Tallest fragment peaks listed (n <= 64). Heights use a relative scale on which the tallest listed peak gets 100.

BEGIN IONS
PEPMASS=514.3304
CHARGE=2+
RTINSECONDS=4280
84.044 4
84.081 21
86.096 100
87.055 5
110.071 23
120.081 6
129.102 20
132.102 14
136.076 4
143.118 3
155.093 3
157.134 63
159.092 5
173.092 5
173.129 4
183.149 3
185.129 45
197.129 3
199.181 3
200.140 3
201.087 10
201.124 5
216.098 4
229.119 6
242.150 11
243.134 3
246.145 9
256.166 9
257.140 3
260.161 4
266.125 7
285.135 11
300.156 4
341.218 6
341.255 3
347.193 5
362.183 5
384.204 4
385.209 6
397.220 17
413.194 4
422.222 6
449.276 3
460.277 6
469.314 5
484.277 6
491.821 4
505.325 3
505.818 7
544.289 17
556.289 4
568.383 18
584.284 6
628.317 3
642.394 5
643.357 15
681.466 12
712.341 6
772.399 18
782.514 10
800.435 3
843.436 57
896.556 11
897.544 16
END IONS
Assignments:
- y1, 132.102
- y2, 246.145
- y3, 347.193
- y4, 460.277
- b3, 341.255
- b4, 469.314
- b5, 568.383
- b6, 681.466
- b7, 782.514
- b8, 896.556
- y2-17, 229.119
- parent-18^2+, 505.325
- parent-17^2+, 505.818
- int VLQ, 341.218
- imm Q-17, 84.044
- imm K-17, 84.081
- imm L/I, 86.096
- imm N, 87.055
Candidates:
  KVLQVLTNI, 99%
Modifications: none; Formula: C47H86N12O13; Error: +2.4 ppm; Intensity explained: 34%; Source protein: Origin recognition complex subunit 3 (ORC3, Q9UBD5); Position in protein: 305-313; Protein's organism: Homo sapiens; Observed mass: 1026.646 Da

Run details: Taxon: Homo sapiens. Sample conditions: run type: fraction series; strain: SK-N-MC expressing HLA-A*02:01; material: cells; health: Ewing sarcoma; treatment: interferon gamma; dose: 100 IU/mL; time: 24 h; extract: HLA class I peptides (bb7.2 immunoprecipitation); fraction: 5. The spectra come from peptides that were not subjected to protease digestion. Fragmentation by HCD; spectra measured on Orbitrap Fusion.